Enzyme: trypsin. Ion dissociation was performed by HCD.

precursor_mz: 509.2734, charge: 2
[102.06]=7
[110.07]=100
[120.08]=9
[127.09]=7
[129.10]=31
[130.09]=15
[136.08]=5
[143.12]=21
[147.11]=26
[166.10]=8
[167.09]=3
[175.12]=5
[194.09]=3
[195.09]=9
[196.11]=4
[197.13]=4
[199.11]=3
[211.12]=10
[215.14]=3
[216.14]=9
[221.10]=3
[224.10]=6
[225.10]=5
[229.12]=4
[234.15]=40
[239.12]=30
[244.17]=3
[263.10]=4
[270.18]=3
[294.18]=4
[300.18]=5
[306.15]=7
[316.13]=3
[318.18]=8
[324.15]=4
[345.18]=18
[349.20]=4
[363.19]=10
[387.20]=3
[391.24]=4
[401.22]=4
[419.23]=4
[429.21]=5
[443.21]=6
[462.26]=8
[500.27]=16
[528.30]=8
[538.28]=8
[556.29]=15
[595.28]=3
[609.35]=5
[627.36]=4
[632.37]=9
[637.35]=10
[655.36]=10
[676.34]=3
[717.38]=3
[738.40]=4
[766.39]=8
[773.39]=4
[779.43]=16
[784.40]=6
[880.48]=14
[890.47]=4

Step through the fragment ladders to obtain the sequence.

The precursor is at m/z 509.2734, its charge is 2+, and its neutral mass is 1016.532 Da.

y series, C-terminal residue first, counted from water plus a proton (19.018):
y1 147.11: +128.09 = K
y2 234.15: +87.04 = S
y3 363.19: +129.04 = a mass that would fit E
y4 462.26: +99.07 = V
y6 632.37: +170.11 = a gap that could be A + V, or G + L/I
y7 779.43: +147.06 = F
y8 880.48: +101.05 = T
Last y -> MH+ (whole peptide): 137.06 = H

b-ion ladder, read starting at the N-terminus, from a single proton (1.007):
b2 239.12: +238.11 = a gap that could be H + T
b4 443.21: +204.09 = a gap that could be F + G
b5 556.29: +113.08 = L/I
b6 655.36: +99.07 = V
b7 784.40: +129.04 = a mass that would fit E
From the final b ion to the whole peptide (MH+ minus water): 215.13 = a gap that could be K + S

Between the cleavages of b 443.21 and y 632.37, by the precursor mass: 57.03 = G

That gives HTFGLV(129.04 Da)SK; these steps do not settle the rest. I and L are not distinguished.

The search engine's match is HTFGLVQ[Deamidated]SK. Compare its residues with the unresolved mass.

Q[Deamidated] accounts for the 129.04 gap (calc. 129.043).
The whole peptide comes to 1016.529 Da, against 1016.532 measured.

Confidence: 0.99
Marked peaks:
147.11: y1
234.15: y2
363.19: y3
462.26: y4
632.37: y6
779.43: y7
880.48: y8
239.12: b2
443.21: b4
556.29: b5
655.36: b6
784.40: b7
129.10: y1-18
130.09: y1-17
216.14: y2-18
345.18: y3-18
221.10: b2-18
538.28: b5-18
637.35: b6-18
766.39: b7-18
211.12: a2
528.30: a5
627.36: a6
500.27: p-18^2
229.12: int(VQ[Deamidated])
270.18: int(GLV)
306.15: int(TFG)
318.18: int(FGL)
419.23: int(TFGL)
110.07: immonium H
120.08: immonium F